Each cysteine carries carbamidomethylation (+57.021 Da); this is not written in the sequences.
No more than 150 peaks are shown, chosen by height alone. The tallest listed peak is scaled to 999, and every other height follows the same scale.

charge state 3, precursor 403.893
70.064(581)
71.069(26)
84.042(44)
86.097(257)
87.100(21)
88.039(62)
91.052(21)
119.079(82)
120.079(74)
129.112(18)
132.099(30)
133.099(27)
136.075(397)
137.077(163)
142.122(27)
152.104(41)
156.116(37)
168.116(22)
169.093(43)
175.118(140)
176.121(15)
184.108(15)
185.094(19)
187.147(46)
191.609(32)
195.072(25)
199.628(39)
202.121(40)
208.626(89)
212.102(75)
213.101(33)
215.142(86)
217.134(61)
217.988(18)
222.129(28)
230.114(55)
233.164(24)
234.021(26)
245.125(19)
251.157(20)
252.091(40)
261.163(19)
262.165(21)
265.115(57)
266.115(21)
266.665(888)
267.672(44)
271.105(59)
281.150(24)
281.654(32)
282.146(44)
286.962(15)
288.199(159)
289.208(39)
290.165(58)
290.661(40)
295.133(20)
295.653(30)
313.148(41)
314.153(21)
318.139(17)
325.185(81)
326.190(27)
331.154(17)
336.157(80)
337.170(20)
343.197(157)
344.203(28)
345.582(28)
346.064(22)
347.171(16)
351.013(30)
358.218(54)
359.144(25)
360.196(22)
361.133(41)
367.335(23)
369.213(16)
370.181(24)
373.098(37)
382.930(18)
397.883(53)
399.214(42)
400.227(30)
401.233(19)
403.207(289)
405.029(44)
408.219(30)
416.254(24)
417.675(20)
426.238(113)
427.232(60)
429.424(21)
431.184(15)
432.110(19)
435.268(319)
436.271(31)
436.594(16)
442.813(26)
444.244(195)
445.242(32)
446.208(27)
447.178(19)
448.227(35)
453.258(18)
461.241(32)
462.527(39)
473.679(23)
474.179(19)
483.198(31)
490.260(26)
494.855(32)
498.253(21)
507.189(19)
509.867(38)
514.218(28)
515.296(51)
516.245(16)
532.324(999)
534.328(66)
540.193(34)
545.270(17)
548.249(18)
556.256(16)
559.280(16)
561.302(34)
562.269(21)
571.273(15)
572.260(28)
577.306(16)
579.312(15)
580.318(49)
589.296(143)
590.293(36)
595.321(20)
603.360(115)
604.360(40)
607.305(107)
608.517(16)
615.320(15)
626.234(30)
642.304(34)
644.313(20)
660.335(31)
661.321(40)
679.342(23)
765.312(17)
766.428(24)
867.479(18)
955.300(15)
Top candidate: LTQTYAPFLR
Confidence: confident, 99%
Not ruled out: nothing close
PTMs: none
Elemental formula: C57H88N14O15
Theoretical neutral mass: 1208.6554 Da
Bond coverage: 8 of 9
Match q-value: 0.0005
Protein's organism: Haloferax mediterranei
Order not shown by the fragments: L1-T2
Identified fragments: 175.118: y1, 288.199: y2, 435.268: y3, 532.324: y4, 266.665: y4++, 603.360: y5, 766.428: y6, 867.479: y7, 215.142: b2, 343.197: b3, 444.244: b4, 607.305: b5, 515.296: y4-NH3, 325.185: b3-H2O, 426.238: b4-H2O, 589.296: b5-H2O, 660.335: b6-H2O, 661.321: b6-NH3, 187.147: a2, 579.312: a5, 397.883: p-H2O+++, 212.102: int. TQ-H2O, 230.114: int. TQ, 336.157: int. TYA, 70.064: immonium P, 86.097: immonium L/I, 120.079: immonium F, 129.112: immonium R, 136.075: immonium Y, 71.069: immonium P M+1, 87.100: immonium L/I M+1, 176.121: y1 M+1, 326.190: b3-H2O M+1, 344.203: b3 M+1, 436.271: y3 M+1, 604.360: y5 M+1

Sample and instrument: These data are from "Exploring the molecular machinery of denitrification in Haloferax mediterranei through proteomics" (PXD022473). The sample derives from Haloferax mediterranei ATCC 33500. Proteolytic enzyme: trypsin. MS/MS fragmentation: CID.